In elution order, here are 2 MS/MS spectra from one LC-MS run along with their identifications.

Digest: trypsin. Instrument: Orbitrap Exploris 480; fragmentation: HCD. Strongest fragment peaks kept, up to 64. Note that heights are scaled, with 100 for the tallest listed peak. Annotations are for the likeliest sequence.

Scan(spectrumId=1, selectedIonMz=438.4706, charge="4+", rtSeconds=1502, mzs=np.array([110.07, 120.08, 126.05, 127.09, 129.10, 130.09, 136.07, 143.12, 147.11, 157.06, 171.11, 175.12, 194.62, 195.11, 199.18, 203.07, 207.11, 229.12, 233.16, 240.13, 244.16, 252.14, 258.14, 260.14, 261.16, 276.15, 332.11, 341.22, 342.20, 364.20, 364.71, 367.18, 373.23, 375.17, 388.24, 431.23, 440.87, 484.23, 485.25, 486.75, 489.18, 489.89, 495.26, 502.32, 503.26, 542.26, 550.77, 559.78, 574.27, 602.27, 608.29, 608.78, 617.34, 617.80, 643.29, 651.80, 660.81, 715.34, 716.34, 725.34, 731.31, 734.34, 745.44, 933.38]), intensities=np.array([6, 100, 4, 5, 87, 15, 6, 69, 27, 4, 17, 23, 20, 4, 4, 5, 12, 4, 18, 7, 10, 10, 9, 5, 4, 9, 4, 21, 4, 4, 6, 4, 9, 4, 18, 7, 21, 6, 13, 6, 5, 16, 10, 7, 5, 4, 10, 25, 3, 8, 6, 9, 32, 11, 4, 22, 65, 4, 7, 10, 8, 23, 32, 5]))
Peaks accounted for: y_1 +R = 175.12; y_3 +GR = 388.24; y_3++ = 194.62; y_3+++ = 130.09; y_4 +N(+0.98) = 503.26; y_4++ = 252.14; y_6++ +TE = 367.18; y_7++ +K = 431.23; y_8++ +Q = 495.26; y_9++ +E = 559.78; y_11++ +SD = 660.81; y_11+++ = 440.87; y_12++ +F = 734.34; y_12+++ = 489.89; b_2 +GL = 171.11; y_4-H2O = 485.25; y_6-H2O = 715.34; y_6-NH3 = 716.34; y_8-NH3++ = 486.75; y_9-H2O++ = 550.77; y_10-H2O++ = 608.29; y_10-NH3++ = 608.78; y_11-H2O++ = 651.80; y_12-H2O++ = 725.34; a_2 = 143.12; int SD = 203.07; int IF-CO = 233.16; int IF = 261.16; Imm-F = 120.08
Likeliest peptide: GLIFSDEQKTEN(+0.98)GRR
P(correct): 0.99
Alternatives: none

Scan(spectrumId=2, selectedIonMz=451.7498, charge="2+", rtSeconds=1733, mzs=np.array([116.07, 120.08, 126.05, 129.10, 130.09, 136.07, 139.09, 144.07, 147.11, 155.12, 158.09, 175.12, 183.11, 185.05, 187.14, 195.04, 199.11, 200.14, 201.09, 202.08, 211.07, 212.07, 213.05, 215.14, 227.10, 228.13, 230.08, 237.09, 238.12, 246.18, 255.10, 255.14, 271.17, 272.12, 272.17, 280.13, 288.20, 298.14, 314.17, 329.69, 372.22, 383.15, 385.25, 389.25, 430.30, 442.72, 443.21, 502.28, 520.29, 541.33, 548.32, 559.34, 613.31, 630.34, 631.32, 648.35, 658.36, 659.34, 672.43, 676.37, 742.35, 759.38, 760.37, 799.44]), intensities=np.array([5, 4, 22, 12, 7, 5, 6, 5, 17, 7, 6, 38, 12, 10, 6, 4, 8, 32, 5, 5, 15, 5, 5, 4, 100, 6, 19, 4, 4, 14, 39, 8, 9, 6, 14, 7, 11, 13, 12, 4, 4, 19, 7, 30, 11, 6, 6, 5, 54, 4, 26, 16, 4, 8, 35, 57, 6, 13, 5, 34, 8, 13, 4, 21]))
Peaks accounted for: y_1 +K = 147.11; y_2 +V = 246.18; y_4 +AI = 430.30; y_5 +E = 559.34; y_6 +I = 672.43; b_2 +DN = 230.08; y_1-H2O = 129.10; y_1-NH3 = 130.09; y_5-H2O = 541.33; b_2-H2O = 212.07; b_2-NH3 = 213.05; a_2 = 202.08
Likeliest peptide: DNIEAIVK selected as M+1
P(correct): 0.85
Alternatives: other 0.15